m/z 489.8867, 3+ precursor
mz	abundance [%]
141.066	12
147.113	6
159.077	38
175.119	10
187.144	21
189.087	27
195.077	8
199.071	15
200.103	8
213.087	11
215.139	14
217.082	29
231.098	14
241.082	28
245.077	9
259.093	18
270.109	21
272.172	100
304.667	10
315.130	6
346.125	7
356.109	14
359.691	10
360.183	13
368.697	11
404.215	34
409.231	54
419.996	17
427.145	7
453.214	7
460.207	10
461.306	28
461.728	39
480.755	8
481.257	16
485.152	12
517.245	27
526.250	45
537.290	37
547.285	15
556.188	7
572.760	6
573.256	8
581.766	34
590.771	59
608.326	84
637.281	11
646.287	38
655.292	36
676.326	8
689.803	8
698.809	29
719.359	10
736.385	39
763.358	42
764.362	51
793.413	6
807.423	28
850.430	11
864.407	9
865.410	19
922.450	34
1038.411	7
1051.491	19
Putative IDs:
  ASEEEDAQAQHPR | 99%
Monoisotopic mass: 1466.6386 Da
Precursor mass error: -0.2 ppm
Explained intensity: 73%
Bonds covered: 12 of 12
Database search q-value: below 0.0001
From protein: Ankyrin repeat domain-containing protein 11 (Ankrd11, E9Q4F7)
Location: 2353-2365
Taxon: Mus musculus
Residues the ladder does not order: none
Fragment matches: b2-H2O (141.066) | b2 (159.077) | y1 (175.119) | int. SE-CO (189.087) | int. SE-H2O (199.071) | int. AQ (200.103) | int. SE (217.082) | int. EE-CO (231.098) | int. EE-H2O (241.082) | int. ED (245.077) | int. EE (259.093) | b3-H2O (270.109) | y2 (272.172) | y5++ (304.667) | int. DAQ (315.130) | int. SEE (346.125) | y6-NH3++ (360.183) | y6++ (368.697) | y7++ (404.215) | y3 (409.231) | y8-NH3++ (453.214) | y8++ (461.728) | y9-H2O++ (517.245) | y9++ (526.250) | y4 (537.290) | y10-H2O++ (581.766) | y10++ (590.771) | y5 (608.326) | y11-H2O++ (646.287) | y11++ (655.292) | y12-H2O++ (689.803) | y12++ (698.809) | y6-NH3 (719.359) | y6 (736.385) | y7 (807.423) | y8 (922.450) | y9 (1051.491)

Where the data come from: The biological material was derived from Mus musculus. The study asks how Fgf/Erk signalling inhibition in mouse trophoblast stem cells turns the repressor Erf into a partner of the NCoR1/2 co-repressor complex to drive differentiation. Flag-tagged Erf or Tbl1x was pulled down from nuclear extracts of PD0325901-treated cells and interactors were identified by mass spectrometry. These two runs are Tbl1x-3xFlag pull-downs after PD treatment. Anti-FLAG M2 co-immunoprecipitation from nuclear extracts of Tbl1x-3xFlag trophoblast stem cells; on-bead trypsin/LysC digestion; nano RSLC coupled to Orbitrap Fusion Lumos or Q Exactive HF. Sample details: strain: TSGFP trophoblast stem cell line; material: trophoblast stem cells; genotype: Tbl1x-3xFlag overexpression; treatment: PD0325901; dose: 3 µM; extract: anti-FLAG co-immunoprecipitation of nuclear extract, on-bead digest; method: Orbitrap Fusion Lumos. Digest: trypsin. Frag. method: HCD.